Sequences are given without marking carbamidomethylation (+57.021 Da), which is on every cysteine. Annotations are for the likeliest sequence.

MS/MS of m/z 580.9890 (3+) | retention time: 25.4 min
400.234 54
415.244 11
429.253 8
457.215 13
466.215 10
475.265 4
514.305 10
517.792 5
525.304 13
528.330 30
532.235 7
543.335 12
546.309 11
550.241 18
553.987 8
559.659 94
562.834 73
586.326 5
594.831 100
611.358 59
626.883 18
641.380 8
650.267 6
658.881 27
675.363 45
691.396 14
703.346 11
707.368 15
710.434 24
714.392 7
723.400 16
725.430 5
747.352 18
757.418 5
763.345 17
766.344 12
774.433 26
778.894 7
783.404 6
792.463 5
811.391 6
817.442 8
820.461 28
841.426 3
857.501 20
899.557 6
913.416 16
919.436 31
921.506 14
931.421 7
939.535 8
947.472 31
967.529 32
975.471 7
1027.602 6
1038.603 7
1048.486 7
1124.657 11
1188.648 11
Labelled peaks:
y3 400.234
y4 528.330
y5 675.363
y6 774.433
y7 921.506
y8²⁺ 517.792
y9²⁺ 546.309
y10 1188.648
y10²⁺ 594.831
y11²⁺ 658.881
y12²⁺ 723.400
b7 707.368
b8 820.461
b9 967.529
y6-CH4SO 710.434
y6-NH3 757.418
y7-CH4SO 857.501
y9-CH4SO 1027.602
y9-CH4SO²⁺ 514.305
y10-CH4SO 1124.657
y10-CH4SO²⁺ 562.834
y10-NH3²⁺ 586.326
y11-CH4SO²⁺ 626.883
y12-H2O²⁺ 714.392
b9-H2O²⁺ 475.265
a8 792.463
a9 939.535
precursor-CH4SO³⁺ 559.659
Proposed peptides:
1) (pyro)-QAIEKPGLFVM(ox)KPQR [99%]
Precursor mass error: +3.4 ppm; Intensity explained: 64%; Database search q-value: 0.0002; Neutral mass: 1739.945 Da; Residues whose order the peaks leave open: Q1-I3, P13-R15

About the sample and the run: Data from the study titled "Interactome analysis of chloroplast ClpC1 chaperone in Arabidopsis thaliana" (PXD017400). The sample analysed here came from Arabidopsis thaliana. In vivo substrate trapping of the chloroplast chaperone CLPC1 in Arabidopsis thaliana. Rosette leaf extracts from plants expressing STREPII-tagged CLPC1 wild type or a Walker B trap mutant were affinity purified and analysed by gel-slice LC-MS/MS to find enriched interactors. Proteolysis was carried out with trypsin. Mass spectrometer used: Q Exactive.